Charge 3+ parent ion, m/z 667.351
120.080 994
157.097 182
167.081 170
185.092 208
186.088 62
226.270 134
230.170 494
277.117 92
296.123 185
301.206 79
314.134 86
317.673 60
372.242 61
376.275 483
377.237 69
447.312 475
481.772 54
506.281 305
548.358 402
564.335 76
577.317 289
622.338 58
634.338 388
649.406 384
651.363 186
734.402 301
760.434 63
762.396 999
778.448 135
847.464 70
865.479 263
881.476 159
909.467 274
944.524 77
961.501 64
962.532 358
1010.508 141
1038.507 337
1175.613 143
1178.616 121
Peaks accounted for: 120.080 imm(F), 157.097 int PS-CO, 167.081 int PS-H2O, 185.092 int PS, 186.088 int GQ, 230.170 intact tag, 277.117 int FE, 296.123 int EPS-H2O, 314.134 int EPS, 376.275 y(1), 377.237 b(1), 447.312 y(2), 481.772 y(7)^2, 506.281 b(2), 548.358 y(3), 577.317 b(3), 634.338 b(4), 649.406 y(4), 734.402 a(5), 760.434 y(5)-H2O, 762.396 b(5), 778.448 y(5), 847.464 y(6)-H2O, 865.479 y(6), 909.467 b(6), 944.524 y(7)-H2O, 962.532 y(7), 1010.508 a(7), 1038.507 b(7)
Call: [TMT6plex]-FEAGQFEPSETTAK[TMT6plex] (near certain)
Formula: C84[13C]8H140N18[15N]2O29
Share of listed intensity explained: 88%
Source protein: Cytochrome c oxidase assembly factor 6 homolog (COA6, Q5JTJ3)
Location: 111-124
Protein's organism: Homo sapiens
Residues whose order the peaks leave open: none

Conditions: The sample was taken from Homo sapiens. Sample conditions: strain: SaOS-2; material: osteosarcoma cells; tmt mix: MST4 overexpression and empty vector control, three replicates each. The peptides come from proteins digested with trypsin. The fragmentation method was HCD, and the measurements were made on Orbitrap Fusion.